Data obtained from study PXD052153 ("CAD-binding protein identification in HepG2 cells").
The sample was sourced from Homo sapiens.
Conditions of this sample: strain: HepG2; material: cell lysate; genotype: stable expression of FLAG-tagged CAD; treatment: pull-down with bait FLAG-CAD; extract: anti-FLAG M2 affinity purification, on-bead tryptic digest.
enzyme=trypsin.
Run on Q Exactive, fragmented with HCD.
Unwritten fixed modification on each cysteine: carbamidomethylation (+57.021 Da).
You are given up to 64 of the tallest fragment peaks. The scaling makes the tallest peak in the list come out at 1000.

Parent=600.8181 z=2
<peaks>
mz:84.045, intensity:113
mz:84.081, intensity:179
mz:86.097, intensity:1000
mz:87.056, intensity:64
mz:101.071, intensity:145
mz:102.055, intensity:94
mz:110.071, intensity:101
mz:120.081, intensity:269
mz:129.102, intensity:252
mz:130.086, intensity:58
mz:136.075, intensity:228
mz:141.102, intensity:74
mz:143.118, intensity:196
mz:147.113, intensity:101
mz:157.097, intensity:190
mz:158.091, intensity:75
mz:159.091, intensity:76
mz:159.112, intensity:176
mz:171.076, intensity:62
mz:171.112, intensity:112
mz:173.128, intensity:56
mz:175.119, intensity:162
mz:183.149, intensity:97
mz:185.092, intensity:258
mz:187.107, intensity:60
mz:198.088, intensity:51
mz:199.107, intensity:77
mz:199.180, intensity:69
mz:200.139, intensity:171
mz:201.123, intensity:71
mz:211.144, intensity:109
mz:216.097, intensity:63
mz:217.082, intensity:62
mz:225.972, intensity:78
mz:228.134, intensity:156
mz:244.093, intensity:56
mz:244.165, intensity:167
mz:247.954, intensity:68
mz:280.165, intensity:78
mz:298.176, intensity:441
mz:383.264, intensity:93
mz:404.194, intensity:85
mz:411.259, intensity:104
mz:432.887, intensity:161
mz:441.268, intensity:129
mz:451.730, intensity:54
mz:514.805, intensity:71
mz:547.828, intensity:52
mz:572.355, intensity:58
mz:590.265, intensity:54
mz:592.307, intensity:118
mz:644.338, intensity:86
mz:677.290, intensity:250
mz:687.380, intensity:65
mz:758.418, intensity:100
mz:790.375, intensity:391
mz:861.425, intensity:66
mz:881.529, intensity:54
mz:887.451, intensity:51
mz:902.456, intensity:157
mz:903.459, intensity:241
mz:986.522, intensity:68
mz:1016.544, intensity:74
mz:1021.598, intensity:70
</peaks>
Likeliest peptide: SPLILSADCPK - high, 99%
Error: -0.3 ppm | Explained intensity: 52% | Backbone bonds with an ion: 8 of 10 | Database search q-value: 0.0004 | From protein: Xaa-Pro aminopeptidase 3 (XPNPEP3, Q9NQH7) | Species: Homo sapiens | Neutral mass: 1199.622 Da | Cleavage: one end was not made by the enzyme | Order taken from the database: S1-P2, A7-D8
Explained peaks: imm(L/I) 86.097, b3 298.176, y7 790.375, b2 185.092, y1-H2O 129.102, y6 677.290, y8 903.459, a2 157.097, imm(K-NH3) 84.081, y2 244.165, parent-NH3^2 592.307, int(PL) 211.144, b4 411.259, y1 147.113, int(PL-CO) 183.149, a4 383.264, y3 404.194, b3-H2O 280.165, y9 1016.544, int(LS) 201.123, y1-NH3 130.086, int(LS-CO) 173.128, y5 590.265